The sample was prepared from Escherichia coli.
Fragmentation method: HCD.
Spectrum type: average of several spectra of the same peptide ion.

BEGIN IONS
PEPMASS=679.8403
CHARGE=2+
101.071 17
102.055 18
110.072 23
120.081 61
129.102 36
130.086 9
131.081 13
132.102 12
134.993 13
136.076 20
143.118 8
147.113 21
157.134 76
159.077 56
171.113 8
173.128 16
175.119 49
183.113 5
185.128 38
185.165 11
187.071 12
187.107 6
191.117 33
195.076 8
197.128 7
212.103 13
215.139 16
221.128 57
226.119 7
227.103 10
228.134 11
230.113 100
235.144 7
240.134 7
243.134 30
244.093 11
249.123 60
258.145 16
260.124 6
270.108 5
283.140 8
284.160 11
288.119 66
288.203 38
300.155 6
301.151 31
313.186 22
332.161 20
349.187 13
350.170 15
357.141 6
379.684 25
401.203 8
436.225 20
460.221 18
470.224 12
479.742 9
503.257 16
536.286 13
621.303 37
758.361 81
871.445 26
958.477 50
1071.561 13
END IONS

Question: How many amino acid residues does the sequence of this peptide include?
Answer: Its length is 12 residues.

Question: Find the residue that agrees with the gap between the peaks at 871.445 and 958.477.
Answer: Between the peaks lies a gap of 87.032, matching serine (S), for which the residue mass is 87.032.

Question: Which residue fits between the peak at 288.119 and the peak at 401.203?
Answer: Observed difference: 113.084. Matching residue: leucine or isoleucine (L/I). Residue mass: 113.084.

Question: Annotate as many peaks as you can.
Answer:
102.055 immonium E
110.072 immonium H
131.081 a2
159.077 b2
175.119 y1
260.124 a3
270.108 b3-H2O
288.119 b3
288.203 y2
300.155 internal GEL
379.684 y6++
401.203 b4
436.225 y7++
470.224 b5-H2O
479.742 y8++
536.286 y9++
621.303 y5
758.361 y6
871.445 y7
958.477 y8
1071.561 y9

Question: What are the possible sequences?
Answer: TGELSIHCTELR (confidence 0.99)

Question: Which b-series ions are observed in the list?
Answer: b2, b3 and b4.

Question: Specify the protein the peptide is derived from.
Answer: Lysine--tRNA ligase (lysS, P0A8N3), residues 133 to 144; number of other genes with the same peptide: 1.

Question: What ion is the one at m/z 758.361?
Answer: The ion at m/z 758.361 is y6, corresponding to the last 6 residues (HCTELR), charge 1+.